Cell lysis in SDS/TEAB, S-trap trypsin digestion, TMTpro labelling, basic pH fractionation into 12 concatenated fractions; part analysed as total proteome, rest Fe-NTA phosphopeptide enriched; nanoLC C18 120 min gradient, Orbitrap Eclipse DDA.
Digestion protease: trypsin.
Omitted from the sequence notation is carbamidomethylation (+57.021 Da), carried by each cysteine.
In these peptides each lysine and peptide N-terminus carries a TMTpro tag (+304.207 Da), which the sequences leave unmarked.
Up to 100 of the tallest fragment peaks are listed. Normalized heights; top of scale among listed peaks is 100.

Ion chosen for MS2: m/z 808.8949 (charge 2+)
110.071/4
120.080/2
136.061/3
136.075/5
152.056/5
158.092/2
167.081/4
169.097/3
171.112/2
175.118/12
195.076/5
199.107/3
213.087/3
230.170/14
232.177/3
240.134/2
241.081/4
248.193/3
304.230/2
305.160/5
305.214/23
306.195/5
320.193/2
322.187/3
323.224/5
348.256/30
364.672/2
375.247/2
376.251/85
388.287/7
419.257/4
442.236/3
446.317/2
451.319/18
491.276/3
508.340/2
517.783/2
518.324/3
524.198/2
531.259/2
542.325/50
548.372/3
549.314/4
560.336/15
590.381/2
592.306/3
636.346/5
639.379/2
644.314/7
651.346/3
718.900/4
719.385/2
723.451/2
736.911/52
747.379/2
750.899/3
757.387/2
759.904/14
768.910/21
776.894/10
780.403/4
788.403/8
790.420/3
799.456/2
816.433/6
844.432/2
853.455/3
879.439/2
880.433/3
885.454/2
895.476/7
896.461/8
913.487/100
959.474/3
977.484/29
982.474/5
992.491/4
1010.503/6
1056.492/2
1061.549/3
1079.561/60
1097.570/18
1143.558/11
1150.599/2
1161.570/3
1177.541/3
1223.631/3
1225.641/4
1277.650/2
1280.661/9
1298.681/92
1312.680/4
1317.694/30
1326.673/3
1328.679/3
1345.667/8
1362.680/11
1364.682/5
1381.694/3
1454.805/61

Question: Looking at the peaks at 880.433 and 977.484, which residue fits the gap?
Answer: The gap equals 97.051 and corresponds to proline (P), which has a residue mass of 97.053.

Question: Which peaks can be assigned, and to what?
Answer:
175.118 y1
322.187 y2
549.314 y4
636.346 y5
880.433 y7
977.484 y8
376.251 b1
158.092 y1-NH3
305.160 y2-NH3
719.385 y6-CH4SO
816.433 y7-CH4SO
913.487 y8-CH4SO
959.474 y8-H2O
1143.558 y10-H3PO4
1177.541 y10-CH4SO
542.325 b3-H3PO4
639.379 b4-H3PO4
348.256 a1
759.904 precursor-H3PO4²⁺
776.894 precursor-CH4SO²⁺
120.080 immonium F
305.214 tag ion

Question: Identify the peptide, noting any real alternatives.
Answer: APS[Phospho]PPM[Oxidation]SQVFR [99%]

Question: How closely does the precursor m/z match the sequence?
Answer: The mass error is -0.1 ppm, as the calculated m/z is 808.8950.

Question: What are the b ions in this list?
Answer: b1.